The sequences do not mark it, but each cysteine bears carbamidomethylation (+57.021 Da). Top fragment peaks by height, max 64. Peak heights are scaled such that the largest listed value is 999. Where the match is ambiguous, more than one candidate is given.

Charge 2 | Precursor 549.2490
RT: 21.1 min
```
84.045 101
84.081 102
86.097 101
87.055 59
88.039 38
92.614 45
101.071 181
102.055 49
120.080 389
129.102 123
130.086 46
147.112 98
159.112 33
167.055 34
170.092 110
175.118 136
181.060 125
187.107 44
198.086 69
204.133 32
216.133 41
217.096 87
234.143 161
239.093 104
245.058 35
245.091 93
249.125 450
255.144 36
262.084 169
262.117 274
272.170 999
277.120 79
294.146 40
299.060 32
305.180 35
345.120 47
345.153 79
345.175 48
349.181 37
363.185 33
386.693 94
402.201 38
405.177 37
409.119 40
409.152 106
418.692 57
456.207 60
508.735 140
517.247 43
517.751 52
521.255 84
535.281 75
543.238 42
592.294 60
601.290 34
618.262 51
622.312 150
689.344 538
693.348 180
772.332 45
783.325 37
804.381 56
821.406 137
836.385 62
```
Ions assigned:
y1: 147.112
y2: 234.143
y3: 363.185
y5: 521.255
y6: 592.294
y7: 689.344
y7^2+: 345.175
y8: 836.385
y8^2+: 418.692
b2: 262.117
b3: 409.152
y1-H2O: 129.102
y1-NH3: 130.086
y2-H2O: 216.133
y8-CH4SO^2+: 386.693
b2-NH3: 245.091
b3-CH4SO: 345.153
precursor-CH4SO^2+: 517.247
internal PASAE: 456.207
internal PASAES: 543.238
imm E-H2O: 84.045
imm K-NH3: 84.081
imm N: 87.055
imm E: 102.055
imm F: 120.080
precursor-CH4SO^2+ isotope: 517.751
Candidates:
- FNM(ox)PASAESK, firm, 99%
Formula: C46H72N12O17S | Matched intensity: 41% | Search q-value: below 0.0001 | Precursor neutral mass: 1096.483 Da

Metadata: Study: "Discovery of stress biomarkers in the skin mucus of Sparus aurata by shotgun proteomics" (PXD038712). The sample was obtained from Sparus aurata. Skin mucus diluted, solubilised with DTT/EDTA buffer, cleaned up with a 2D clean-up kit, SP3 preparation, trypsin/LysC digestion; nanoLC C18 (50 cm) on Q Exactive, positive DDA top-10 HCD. Experimental condition: material: skin mucus; treatment: hypoxia. The protein sample was treated with trypsin for digestion. MS/MS acquired on Q Exactive.